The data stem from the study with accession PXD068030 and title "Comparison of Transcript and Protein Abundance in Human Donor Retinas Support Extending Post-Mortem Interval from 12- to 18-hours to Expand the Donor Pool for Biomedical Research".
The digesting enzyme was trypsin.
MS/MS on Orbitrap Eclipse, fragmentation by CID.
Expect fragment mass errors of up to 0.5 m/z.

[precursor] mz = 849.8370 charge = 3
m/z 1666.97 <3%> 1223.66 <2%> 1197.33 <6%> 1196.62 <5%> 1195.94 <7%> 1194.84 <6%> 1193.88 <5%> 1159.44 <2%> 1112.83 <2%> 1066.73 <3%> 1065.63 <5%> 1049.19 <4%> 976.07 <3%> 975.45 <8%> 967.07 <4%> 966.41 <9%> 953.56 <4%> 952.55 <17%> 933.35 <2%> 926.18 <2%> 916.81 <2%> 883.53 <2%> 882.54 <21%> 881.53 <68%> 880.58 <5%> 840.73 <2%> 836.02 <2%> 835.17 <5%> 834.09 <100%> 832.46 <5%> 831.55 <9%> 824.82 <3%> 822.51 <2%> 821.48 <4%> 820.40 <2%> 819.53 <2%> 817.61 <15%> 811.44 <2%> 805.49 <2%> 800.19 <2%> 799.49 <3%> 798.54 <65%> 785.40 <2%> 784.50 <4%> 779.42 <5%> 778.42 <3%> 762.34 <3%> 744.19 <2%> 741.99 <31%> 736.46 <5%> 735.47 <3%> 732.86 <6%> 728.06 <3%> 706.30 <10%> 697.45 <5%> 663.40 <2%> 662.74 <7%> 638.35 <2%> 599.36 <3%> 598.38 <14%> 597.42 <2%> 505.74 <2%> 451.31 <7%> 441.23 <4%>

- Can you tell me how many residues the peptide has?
  It has 17 residues.

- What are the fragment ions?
  y5++: 441.23
y1: 451.31
y2: 598.38
y2 iso1: 599.36
y3: 697.45
b9++: 706.30
b10++: 741.99
y4: 784.50
b11++: 798.54
b2-NH3: 821.48
b2-NH3 iso1: 822.51
b12++: 834.09
y5: 881.53
b14++: 926.18
y6: 952.55
y6 iso1: 953.56
b15-H2O++: 966.41
b15++: 975.45
b16++: 1049.19
y7: 1065.63
y7 iso1: 1066.73
y9: 1223.66
b12: 1666.97

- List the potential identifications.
  [+304.2071]-K[+304.2071]TTAAGGESALAPSVFK[+304.2071]
Conf.: 99%